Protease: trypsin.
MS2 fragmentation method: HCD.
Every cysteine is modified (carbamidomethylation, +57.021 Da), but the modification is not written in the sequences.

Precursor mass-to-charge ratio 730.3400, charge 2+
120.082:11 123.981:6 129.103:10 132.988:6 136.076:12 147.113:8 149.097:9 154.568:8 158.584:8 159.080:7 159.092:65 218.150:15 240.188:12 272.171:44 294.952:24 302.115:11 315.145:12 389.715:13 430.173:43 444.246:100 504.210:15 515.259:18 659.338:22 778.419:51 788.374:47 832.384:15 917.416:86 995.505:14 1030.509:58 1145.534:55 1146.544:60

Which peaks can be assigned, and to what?
147.113: y_1, 218.150: y_2, 444.246: y_4, 659.338: y_6, 788.374: y_7, 917.416: y_8, 1030.509: y_9, 1145.534: y_10, 315.145: b_3, 430.173: b_4, 129.103: y_1-H2O, 302.115: int WD, 159.092: immonium W, 1146.544: y_10 M+1

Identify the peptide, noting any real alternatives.
AGWDLEESQPEAK (prob. 0.99)

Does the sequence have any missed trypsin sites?
There are none.